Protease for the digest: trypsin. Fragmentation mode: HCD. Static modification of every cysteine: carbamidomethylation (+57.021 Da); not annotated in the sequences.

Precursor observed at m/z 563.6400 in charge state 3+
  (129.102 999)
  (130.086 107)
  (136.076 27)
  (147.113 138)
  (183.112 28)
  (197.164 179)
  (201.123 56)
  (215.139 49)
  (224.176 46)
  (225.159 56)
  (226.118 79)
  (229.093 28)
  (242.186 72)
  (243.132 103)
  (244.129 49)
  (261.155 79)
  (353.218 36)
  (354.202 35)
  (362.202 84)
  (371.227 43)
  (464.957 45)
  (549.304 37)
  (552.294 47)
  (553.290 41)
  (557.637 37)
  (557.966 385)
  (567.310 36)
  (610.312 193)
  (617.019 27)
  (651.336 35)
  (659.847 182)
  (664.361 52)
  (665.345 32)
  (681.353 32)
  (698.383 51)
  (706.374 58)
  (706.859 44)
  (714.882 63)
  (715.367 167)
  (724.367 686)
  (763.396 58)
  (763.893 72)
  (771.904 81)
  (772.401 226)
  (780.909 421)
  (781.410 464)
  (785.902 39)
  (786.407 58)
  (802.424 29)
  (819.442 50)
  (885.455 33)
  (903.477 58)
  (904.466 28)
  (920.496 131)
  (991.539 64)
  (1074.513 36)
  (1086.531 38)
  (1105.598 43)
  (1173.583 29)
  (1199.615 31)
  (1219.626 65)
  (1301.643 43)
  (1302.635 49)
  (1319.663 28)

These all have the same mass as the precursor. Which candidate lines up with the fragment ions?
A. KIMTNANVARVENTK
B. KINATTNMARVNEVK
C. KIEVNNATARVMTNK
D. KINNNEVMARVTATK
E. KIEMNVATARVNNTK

C, sequence KIEVNNATARVMTNK. b and y ions matched in the spectrum: 7 for A, 5 for B, 19 for C, 7 for D and 11 for E.

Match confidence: secure
Labelled peaks:
* 147.113 = y1
* 261.155 = y2
* 362.202 = y3
* 819.442 = y7
* 920.496 = y8
* 991.539 = y9
* 553.290 = y10++
* 1219.626 = y11
* 610.312 = y11++
* 659.847 = y12++
* 724.367 = y13++
* 780.909 = y14++
* 242.186 = b2
* 371.227 = b3
* 698.383 = b6
* 549.304 = b10++
* 664.361 = b12++
* 714.882 = b13++
* 771.904 = b14++
* 129.102 = y1-H2O
* 130.086 = y1-NH3
* 244.129 = y2-NH3
* 802.424 = y7-NH3
* 903.477 = y8-NH3
* 651.336 = y12-NH3++
* 715.367 = y13-H2O++
* 772.401 = y14-NH3++
* 224.176 = b2-H2O
* 225.159 = b2-NH3
* 353.218 = b3-H2O
* 354.202 = b3-NH3
* 567.310 = b5-NH3
* 681.353 = b6-NH3
* 706.374 = b13-NH3++
* 763.396 = b14-NH3++
* 557.637 = precursor-H2O+++
* 557.966 = precursor-NH3+++
* 215.139 = IE-CO internal
* 229.093 = NN internal
* 243.132 = IE internal
* 763.893 = b14-NH3++ iso1
* 781.410 = y14++ iso1